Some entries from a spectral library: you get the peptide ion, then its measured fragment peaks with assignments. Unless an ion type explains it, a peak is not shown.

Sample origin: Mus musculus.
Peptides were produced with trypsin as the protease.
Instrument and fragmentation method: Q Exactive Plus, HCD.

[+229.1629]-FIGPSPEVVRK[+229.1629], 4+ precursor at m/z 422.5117
120.081,1.9 (F immonium)
155.081,6.0 (internal GP)
157.097,14.1 (internal PS-CO)
167.081,6.3 (internal PS-H2O)
185.092,7.8 (internal PS)
199.107,9.0 (internal PE-CO)
224.102,3.9 (internal GPS-H2O)
227.102,15.8 (internal PE)
230.169,79.7 (whole tag)
242.112,2.6 (internal GPS)
296.123,2.6 (internal SPE-H2O)
307.712,1.9 (y3-NH3++)
314.134,4.0 (internal SPE)
316.224,2.1 (y3++)
319.540,9.0 (y6+++)
326.170,7.0 (internal PEV)
349.242,29.1 (a1)
365.759,18.4 (y4++)
376.274,16.6 (y1)
377.237,87.1 (b1)
413.203,1.1 (internal SPEV)
430.280,18.7 (y5++)
462.326,9.6 (a2)
470.294,9.0 (y6-NH3++)
478.806,100.0 (y6++)
490.321,27.6 (b2)
513.317,5.3 (y7-H2O++)
515.349,7.0 (y2-NH3)
519.348,3.6 (a3)
522.323,39.9 (y7++)
547.343,84.2 (b3)
561.843,3.6 (y8-H2O++)
570.849,17.7 (y8++)
599.353,11.2 (y9++)
614.417,6.8 (y3-NH3)
703.433,1.9 (a5)
713.485,5.9 (y4-NH3)
731.426,2.7 (b5)
842.524,2.4 (y5-NH3)
956.599,2.3 (y6)
Match confidence: firm

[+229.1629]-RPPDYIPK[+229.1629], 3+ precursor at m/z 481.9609
136.075,20.9 (Y immonium)
193.639,1.4 (b1++)
213.086,1.2 (internal PD)
230.169,38.3 (whole tag)
233.652,4.3 (b2-NH3++)
237.167,12.2 (y2++)
290.690,1.4 (b3++)
310.138,5.3 (internal PPD)
348.204,100.0 (b4++)
376.275,28.8 (y1)
386.270,8.6 (b1)
429.736,14.4 (b5++)
466.296,1.4 (b2-NH3)
473.202,3.4 (internal PPDY)
473.327,82.4 (y2)
486.276,4.0 (b6++)
529.806,3.2 (y7++)
586.284,1.4 (internal PPDYI)
586.413,1.1 (y3)
678.375,13.9 (b4-NH3)
695.404,10.3 (b4)
749.473,7.6 (y4)
841.437,7.4 (b5-NH3)
858.463,5.5 (b5)
943.552,6.5 (a6)
954.518,1.1 (b6-NH3)
971.544,3.6 (b6)
Match confidence: firm

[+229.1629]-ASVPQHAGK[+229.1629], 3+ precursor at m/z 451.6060
110.072,100.0 (H immonium)
181.108,1.7 (internal HA-CO)
209.103,8.8 (internal HA)
226.118,7.8 (internal PQ)
230.170,22.3 (whole tag)
273.212,1.4 (a1)
301.207,9.2 (b1)
321.200,17.1 (y4++)
360.244,2.9 (a2)
370.229,3.9 (b2-H2O)
376.275,7.5 (y1)
376.716,1.1 (y5-NH3++)
388.239,30.2 (b2)
416.237,5.1 (b6-H2O++)
416.732,1.2 (b6-NH3++)
425.242,4.7 (b6++)
433.297,53.6 (y2)
433.756,1.2 (y6++)
445.928,1.3 (parent-NH3+++)
459.312,23.2 (a3)
469.298,7.3 (b3-H2O)
487.308,79.4 (b3)
504.334,59.3 (y3)
584.359,3.6 (b4)
641.395,11.4 (y4)
684.424,11.1 (a5)
712.419,33.4 (b5)
752.422,3.7 (y5-NH3)
Match confidence: firm

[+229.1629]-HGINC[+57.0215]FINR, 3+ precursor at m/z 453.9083
110.071,17.5 (H immonium)
112.087,9.5 (R-NH3 immonium)
120.080,41.6 (F immonium)
133.042,23.7 (C(cam) immonium)
158.092,18.1 (y1-NH3)
175.118,65.1 (y1)
184.117,71.7 (b1++)
212.628,25.9 (b2++)
230.169,80.0 (whole tag)
269.169,6.6 (b3++)
272.134,34.5 (y2-NH3)
275.079,12.2 (internal NC[+57.0215])
280.110,9.9 (internal C[+57.0215]F-CO)
289.160,35.2 (y2)
308.105,5.5 (internal C[+57.0215]F)
326.190,20.7 (b4++)
339.233,14.3 (a1)
367.227,39.9 (b1)
385.218,7.8 (y3-NH3)
396.253,3.5 (a2)
402.244,56.8 (y3)
406.206,2.9 (b5++)
422.148,2.8 (internal NC[+57.0215]F)
424.248,100.0 (b2)
509.337,13.9 (a3)
537.332,23.1 (b3)
549.311,41.0 (y4)
651.375,25.7 (b4)
709.342,20.3 (y5)
806.355,15.7 (y6-NH3)
823.380,18.9 (y6)
Match confidence: firm

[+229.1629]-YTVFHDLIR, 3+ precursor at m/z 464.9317
110.071,100.0 (H immonium)
112.087,2.2 (R-NH3 immonium)
120.081,71.8 (F immonium)
136.075,7.1 (Y immonium)
158.092,6.2 (y1-NH3)
173.128,3.1 (internal TV-CO)
175.118,31.4 (y1)
199.180,5.1 (internal LI-CO)
201.123,5.7 (internal TV)
227.175,2.5 (internal LI)
229.118,6.2 (internal DL)
230.169,19.7 (whole tag)
253.092,14.4 (internal HD)
257.139,2.3 (internal FH-CO)
271.175,8.1 (y2-NH3)
285.134,6.2 (internal FH)
288.202,6.9 (y2)
327.189,25.5 (y5++)
365.237,7.2 (a1)
366.176,4.5 (internal HDL)
384.260,2.2 (y3-NH3)
393.232,21.8 (b1)
400.160,4.5 (internal FHD)
400.724,2.2 (y6++)
401.286,35.4 (y3)
439.242,1.9 (b5++)
450.255,9.3 (y7++)
476.269,8.9 (b2-H2O)
479.262,1.9 (internal HDLI)
494.279,62.3 (b2)
496.753,10.6 (b6++)
499.283,2.8 (y4-NH3)
513.245,1.6 (internal FHDL)
516.312,44.0 (y4)
565.352,14.3 (a3)
575.338,6.1 (b3-H2O)
593.347,36.6 (b3)
636.345,1.7 (y5-NH3)
653.371,23.0 (y5)
712.420,5.6 (a4)
740.414,18.5 (b4)
800.437,7.9 (y6)
Match confidence: firm